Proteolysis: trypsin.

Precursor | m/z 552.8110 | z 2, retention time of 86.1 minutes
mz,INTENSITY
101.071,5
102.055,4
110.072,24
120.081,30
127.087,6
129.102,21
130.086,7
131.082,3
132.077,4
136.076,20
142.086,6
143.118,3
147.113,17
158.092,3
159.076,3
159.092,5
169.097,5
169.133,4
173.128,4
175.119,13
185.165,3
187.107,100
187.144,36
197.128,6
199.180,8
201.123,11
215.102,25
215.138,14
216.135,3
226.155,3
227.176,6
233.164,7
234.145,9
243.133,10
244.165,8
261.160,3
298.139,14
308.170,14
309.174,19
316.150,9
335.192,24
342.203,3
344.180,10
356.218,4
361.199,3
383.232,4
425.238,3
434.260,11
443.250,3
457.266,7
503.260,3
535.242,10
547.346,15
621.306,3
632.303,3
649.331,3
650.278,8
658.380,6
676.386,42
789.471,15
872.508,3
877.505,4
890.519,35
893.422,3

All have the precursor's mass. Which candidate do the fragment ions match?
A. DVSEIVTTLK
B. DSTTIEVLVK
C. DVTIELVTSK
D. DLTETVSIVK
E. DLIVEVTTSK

The answer is C, DVTIELVTSK.

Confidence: near certain, 99%
Peak identities: E immonium 102.055; y1-H2O 129.102; y1-NH3 130.086; y1 147.113; internal VT-CO 173.128; a2 187.107; internal TI-CO 187.144; internal TI-H2O 197.128; internal VT 201.123; b2 215.102; internal TI 215.138; y2-H2O 216.135; y2 234.145; internal IE 243.133; b3-H2O 298.139; b3 316.150; y3 335.192; internal ELV 342.203; internal TIE 344.180; internal IEL 356.218; y4 434.260; internal VTIE 443.250; internal TIEL 457.266; y5 547.346; y6-H2O 658.380; y6 676.386; y7 789.471; y8-H2O 872.508; y8 890.519